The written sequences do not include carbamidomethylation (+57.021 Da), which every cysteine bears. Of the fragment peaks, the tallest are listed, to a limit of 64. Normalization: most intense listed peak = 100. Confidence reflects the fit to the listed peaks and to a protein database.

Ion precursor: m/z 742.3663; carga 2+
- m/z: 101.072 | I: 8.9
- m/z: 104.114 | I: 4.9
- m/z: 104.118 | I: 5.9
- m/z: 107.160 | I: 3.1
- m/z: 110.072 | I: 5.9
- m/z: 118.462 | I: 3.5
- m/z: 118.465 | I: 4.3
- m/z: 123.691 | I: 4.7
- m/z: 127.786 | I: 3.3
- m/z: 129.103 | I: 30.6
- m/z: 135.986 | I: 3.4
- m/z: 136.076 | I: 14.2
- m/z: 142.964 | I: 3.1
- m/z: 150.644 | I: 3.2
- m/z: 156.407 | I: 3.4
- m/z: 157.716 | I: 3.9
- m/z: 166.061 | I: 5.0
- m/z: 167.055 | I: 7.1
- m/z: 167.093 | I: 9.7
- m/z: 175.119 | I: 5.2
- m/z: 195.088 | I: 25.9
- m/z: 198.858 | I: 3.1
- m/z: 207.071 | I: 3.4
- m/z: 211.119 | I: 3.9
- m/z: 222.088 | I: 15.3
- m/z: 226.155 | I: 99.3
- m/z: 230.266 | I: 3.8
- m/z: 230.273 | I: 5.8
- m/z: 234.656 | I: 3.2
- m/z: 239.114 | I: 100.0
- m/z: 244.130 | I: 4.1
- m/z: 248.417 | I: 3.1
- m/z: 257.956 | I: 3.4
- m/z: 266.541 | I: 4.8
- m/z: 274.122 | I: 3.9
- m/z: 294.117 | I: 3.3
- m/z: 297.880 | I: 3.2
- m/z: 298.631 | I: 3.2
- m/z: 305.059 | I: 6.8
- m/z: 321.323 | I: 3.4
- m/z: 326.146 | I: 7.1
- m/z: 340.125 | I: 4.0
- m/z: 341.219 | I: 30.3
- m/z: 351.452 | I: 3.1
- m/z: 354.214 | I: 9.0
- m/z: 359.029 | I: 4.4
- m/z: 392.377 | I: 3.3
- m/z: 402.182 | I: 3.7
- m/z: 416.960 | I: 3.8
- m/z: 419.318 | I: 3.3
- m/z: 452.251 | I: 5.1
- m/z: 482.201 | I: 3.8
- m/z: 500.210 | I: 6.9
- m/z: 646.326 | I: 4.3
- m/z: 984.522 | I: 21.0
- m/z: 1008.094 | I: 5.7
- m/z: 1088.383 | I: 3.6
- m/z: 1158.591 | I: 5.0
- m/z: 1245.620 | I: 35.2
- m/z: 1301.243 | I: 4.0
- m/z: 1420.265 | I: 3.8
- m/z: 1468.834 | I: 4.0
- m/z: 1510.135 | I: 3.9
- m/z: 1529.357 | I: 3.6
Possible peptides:
- THSSSPQLNGSNVR [strong, 90%]
Modified residues: none | Elemental formula: C59H98N22O23 | Error: +0.4 ppm | Cleavages seen: 5 of 13 | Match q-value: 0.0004 | Protein: PHD and RING finger domain-containing protein 1 (Phrf1, A6H619) | Location: 630-643 | Measured neutral mass: 1482.718 Da | Order not shown by the fragments: T1-H2, P6-L8, N9-V13
Fragment ions:
ion	m/z
Imm-Q	101.072
Imm-H	110.072
y1	175.119
a2	211.119
b2	239.114
b3	326.146
b5-H2O	482.201
b5	500.210
y6	646.326
y9	984.522
y11	1158.591
y12	1245.620

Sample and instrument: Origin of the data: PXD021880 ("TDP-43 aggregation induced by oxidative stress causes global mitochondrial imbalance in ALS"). The specimen is from Mus musculus. Peptides were produced with trypsin as the protease. Instrument for these spectra: Q Exactive HF. The software merged each recognised isotope cluster into one peak at charge 1.